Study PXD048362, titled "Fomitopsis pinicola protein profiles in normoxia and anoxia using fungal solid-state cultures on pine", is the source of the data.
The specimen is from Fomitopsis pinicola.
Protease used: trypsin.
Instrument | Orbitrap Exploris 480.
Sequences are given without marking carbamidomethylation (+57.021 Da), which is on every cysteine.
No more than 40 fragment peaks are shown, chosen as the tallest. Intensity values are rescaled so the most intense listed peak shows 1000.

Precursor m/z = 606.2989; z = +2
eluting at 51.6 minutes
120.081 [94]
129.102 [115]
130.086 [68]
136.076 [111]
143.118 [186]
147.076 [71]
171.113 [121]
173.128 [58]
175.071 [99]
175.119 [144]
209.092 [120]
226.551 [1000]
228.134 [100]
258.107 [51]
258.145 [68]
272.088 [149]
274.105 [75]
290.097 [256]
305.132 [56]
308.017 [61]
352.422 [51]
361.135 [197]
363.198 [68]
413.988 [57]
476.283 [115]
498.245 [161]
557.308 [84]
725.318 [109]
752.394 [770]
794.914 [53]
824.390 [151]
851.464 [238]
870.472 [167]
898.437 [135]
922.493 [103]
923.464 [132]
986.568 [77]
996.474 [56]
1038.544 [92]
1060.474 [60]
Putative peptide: SSDAVFELSTR (confidence 99%)
Chemical formula: C51H82N14O20
Error: +0.2 ppm
Matched intensity: 40%
Bond coverage: 7 of 10
Observed mass: 1210.583 Da
Residues the ladder does not order: F6-E7, S9-T10
Ion assignments:
120.081 [94] (F immonium)
129.102 [115] (?)
130.086 [68] (?)
136.076 [111] (?)
143.118 [186] (?)
147.076 [71] (a2)
171.113 [121] (?)
173.128 [58] (?)
175.071 [99] (b2)
175.119 [144] (y1)
209.092 [120] (?)
226.551 [1000] (?)
228.134 [100] (?)
258.107 [51] (?)
258.145 [68] (?)
272.088 [149] (b3-H2O)
274.105 [75] (internal-SDA)
290.097 [256] (b3)
305.132 [56] (?)
308.017 [61] (?)
352.422 [51] (?)
361.135 [197] (b4)
363.198 [68] (y3)
413.988 [57] (?)
476.283 [115] (y4)
498.245 [161] (?)
557.308 [84] (?)
725.318 [109] (?)
752.394 [770] (y6)
794.914 [53] (?)
824.390 [151] (?)
851.464 [238] (y7)
870.472 [167] (?)
898.437 [135] (?)
922.493 [103] (y8)
923.464 [132] (?)
986.568 [77] (?)
996.474 [56] (?)
1038.544 [92] (?)
1060.474 [60] (?)